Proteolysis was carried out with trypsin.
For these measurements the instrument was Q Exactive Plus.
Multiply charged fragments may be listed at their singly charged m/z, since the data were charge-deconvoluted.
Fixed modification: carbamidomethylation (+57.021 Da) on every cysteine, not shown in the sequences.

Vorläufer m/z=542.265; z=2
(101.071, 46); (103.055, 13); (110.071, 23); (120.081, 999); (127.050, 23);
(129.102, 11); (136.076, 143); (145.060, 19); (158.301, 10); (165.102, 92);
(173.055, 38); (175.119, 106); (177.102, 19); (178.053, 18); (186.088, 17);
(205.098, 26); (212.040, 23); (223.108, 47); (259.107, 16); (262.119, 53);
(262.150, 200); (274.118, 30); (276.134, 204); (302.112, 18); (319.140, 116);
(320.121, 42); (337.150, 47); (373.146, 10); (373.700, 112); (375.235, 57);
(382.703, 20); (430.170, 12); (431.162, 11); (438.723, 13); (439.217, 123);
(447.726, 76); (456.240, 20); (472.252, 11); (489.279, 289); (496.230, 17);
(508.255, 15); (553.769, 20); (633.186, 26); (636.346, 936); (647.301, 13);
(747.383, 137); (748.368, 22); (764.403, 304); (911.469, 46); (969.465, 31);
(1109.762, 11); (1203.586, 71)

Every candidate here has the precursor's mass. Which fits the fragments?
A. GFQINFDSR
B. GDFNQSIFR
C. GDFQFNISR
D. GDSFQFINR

C, i.e. GDFQFNISR. How many b and y ions match? 3 for A, 7 for B, 11 for C and 4 for D.

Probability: 0.99
Fragment ions: 101.071 -> imm(Q), 120.081 -> imm(F), 145.060 -> a2, 173.055 -> b2, 175.119 -> y1, 262.119 -> int. FN, 262.150 -> y2, 276.134 -> int. FQ, 302.112 -> b3-18, 320.121 -> b3, 373.700 -> y6-18(2+), 375.235 -> y3, 382.703 -> y6(2+), 430.170 -> b4-18, 447.726 -> y7-17(2+), 456.240 -> y7(2+), 472.252 -> y4-17, 489.279 -> y4, 636.346 -> y5, 747.383 -> y6-17, 764.403 -> y6, 911.469 -> y7